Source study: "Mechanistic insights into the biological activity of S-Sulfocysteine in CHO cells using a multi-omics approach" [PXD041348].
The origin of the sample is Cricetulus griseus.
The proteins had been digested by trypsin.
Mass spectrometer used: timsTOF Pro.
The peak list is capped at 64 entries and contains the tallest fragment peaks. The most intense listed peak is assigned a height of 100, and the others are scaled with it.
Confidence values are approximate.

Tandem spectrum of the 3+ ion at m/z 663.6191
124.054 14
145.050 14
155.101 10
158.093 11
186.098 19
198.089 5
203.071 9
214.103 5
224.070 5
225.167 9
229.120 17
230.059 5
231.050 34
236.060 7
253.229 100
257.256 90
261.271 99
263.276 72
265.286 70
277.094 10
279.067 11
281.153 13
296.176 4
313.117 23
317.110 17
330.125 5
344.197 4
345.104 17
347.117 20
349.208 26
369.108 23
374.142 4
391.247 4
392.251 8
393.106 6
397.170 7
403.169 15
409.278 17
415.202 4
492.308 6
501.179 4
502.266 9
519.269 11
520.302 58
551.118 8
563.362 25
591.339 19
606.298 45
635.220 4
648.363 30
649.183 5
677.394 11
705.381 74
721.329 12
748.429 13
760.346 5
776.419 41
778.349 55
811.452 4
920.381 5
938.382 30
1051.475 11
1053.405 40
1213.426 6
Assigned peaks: y4 519.27, y5 +S 606.30, y6 +D 721.33, y7 +G 778.35, y8 +C[Carbamidomethyl] 938.38, y9 +D 1053.41, y10 +C[Carbamidomethyl] 1213.43, b1 +[TMTpro]-S 392.25, b2 +Q 520.30, b3 +A 591.34, b4 +G 648.36, b5 +G 705.38, b6 +A 776.42, b8 +C[Carbamidomethyl]D 1051.48, y1-NH3 158.09, y7-H2O 760.35, a2 492.31, a6 748.43, DSN internal 317.11
Best candidate: [TMTpro]-SQAGGAC[Carbamidomethyl]DC[Carbamidomethyl]GDSNVMR
Confidence: 0.99
PTMs: a TMTpro tag on the N-terminus, carbamidomethylation on C7 and carbamidomethylation on C9 | Molecular formula: C69[13C]7H126N24[15N]2O30S3 | Monoisotopic mass: 1987.8471 Da | Bond coverage: 12 of 15 | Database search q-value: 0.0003 | Neutral mass: 1987.835 Da | Residues whose order the peaks leave open: N13-R16